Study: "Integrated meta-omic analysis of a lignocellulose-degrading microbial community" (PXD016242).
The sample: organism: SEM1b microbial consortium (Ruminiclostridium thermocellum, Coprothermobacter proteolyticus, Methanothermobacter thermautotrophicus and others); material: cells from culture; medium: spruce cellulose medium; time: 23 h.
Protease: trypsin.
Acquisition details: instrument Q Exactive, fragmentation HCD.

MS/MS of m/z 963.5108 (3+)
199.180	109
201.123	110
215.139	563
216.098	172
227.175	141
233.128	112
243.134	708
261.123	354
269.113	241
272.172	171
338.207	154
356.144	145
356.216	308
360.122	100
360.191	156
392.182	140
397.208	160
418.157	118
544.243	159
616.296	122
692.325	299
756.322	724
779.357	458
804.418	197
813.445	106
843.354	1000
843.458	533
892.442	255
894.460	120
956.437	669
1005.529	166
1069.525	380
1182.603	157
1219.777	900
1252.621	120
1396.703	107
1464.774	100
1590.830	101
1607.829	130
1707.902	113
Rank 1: ELLYDFLSGLNKVDVLLISPDM(+15.99)YSK (0.99)
Precursor error: +6.1 ppm
Matched intensity: 68%
Protein: AAA domain-containing protein (Cthe_3191, A3DKA7)
Position in protein: 40-64
Species: Acetivibrio thermocellus
Assigned peaks:
ion	m/z
int LL-CO	199.180
int LS	201.123
a2	215.139
int LL	227.175
b2	243.134
b3-H2O	338.207
b3	356.216
int PDM(+15.99)	360.122
int LYD	392.182
y3	397.208
y4	544.243
b5-H2O	616.296
y6-CH4SO	692.325
y6	756.322
y7-CH4SO	779.357
b14^2	804.418
y7	843.354
y8-CH4SO	892.442
b7	894.460
y8	956.437
y9-CH4SO	1005.529
y9	1069.525
y10	1182.603
y12	1396.703
b14	1607.829